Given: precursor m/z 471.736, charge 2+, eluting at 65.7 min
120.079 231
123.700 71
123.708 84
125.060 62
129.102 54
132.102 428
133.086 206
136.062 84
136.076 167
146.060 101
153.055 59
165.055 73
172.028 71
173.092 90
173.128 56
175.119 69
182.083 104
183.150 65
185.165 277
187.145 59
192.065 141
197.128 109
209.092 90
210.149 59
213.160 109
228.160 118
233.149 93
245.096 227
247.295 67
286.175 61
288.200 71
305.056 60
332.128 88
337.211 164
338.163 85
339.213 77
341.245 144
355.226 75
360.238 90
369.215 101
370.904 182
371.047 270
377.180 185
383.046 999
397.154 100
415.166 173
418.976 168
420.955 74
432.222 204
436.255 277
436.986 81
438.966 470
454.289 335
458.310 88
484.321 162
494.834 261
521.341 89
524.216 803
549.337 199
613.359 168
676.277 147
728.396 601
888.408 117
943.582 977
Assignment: [Gln->pyro-Glu]-QPAPM[Oxidation]STVL
Confidence: 90%
Could also be: n/a
Modifications: cyclisation to pyroglutamate on the N-terminus and oxidation on M5
Calculated monoisotopic mass: 941.4528 Da
Precursor neutral mass: 941.457 Da
Residues the ladder does not order: Q1-P2, A3-P4, S6-V8
Peak annotations:
120.079 231 unknown
123.700 71 unknown
123.708 84 unknown
125.060 62 unknown
129.102 54 unknown
132.102 428 y1
133.086 206 unknown
136.062 84 unknown
136.076 167 unknown
146.060 101 unknown
153.055 59 unknown
165.055 73 unknown
172.028 71 unknown
173.092 90 unknown
173.128 56 unknown
175.119 69 unknown
182.083 104 unknown
183.150 65 unknown
185.165 277 unknown
187.145 59 unknown
192.065 141 b2-NH3
197.128 109 unknown
209.092 90 b2
210.149 59 unknown
213.160 109 y2-H2O
228.160 118 unknown
233.149 93 unknown
245.096 227 unknown
247.295 67 unknown
286.175 61 unknown
288.200 71 unknown
305.056 60 unknown
332.128 88 unknown
337.211 164 unknown
338.163 85 unknown
339.213 77 unknown
341.245 144 unknown
355.226 75 unknown
360.238 90 unknown
369.215 101 unknown
370.904 182 unknown
371.047 270 unknown
377.180 185 b4
383.046 999 unknown
397.154 100 unknown
415.166 173 unknown
418.976 168 unknown
420.955 74 unknown
432.222 204 unknown
436.255 277 unknown
436.986 81 unknown
438.966 470 unknown
454.289 335 unknown
458.310 88 unknown
484.321 162 unknown
494.834 261 unknown
521.341 89 unknown
524.216 803 b5
549.337 199 unknown
613.359 168 unknown
676.277 147 unknown
728.396 601 unknown
888.408 117 unknown
943.582 977 unknown

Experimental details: Sample: Homo sapiens. Sample conditions: strain: C1R.B*35:01; material: B-lymphoblastoid cells; genotype: transfected with HLA-B*35:01; treatment: uninfected; extract: HLA class I peptides immunopurified with W6/32 antibody; fraction: pool 8. Sample preparation did not include digestion with a protease. Acquisition instrument: Q Exactive.